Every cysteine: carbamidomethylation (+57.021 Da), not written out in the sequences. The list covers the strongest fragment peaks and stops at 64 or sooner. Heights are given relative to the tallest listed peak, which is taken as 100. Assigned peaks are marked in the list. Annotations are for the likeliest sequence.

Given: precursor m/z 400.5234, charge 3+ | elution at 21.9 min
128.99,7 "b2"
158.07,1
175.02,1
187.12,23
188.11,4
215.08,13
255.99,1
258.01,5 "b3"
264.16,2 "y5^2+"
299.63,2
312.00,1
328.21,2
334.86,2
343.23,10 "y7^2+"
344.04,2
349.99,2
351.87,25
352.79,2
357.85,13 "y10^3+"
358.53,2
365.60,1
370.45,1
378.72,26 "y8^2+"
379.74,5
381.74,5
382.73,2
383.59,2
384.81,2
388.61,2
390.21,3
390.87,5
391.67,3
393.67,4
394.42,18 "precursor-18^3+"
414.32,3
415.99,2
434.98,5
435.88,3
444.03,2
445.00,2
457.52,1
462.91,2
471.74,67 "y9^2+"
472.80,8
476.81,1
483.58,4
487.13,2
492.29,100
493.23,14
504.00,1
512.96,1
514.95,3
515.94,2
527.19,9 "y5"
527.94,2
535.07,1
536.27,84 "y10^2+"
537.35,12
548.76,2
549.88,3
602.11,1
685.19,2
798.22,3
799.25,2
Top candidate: GAEWASASGAHR (confidence 99%)
Molecular formula: C50H74N18O17
Monoisotopic mass: 1198.5479 Da
Intensity explained: 44%
Bond coverage: 5 of 11
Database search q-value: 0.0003
Measured neutral mass: 1198.548 Da

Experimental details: Digestion protease: trypsin. Fragmentation method: CID. The fragment scans are low resolution (about ±0.5 m/z).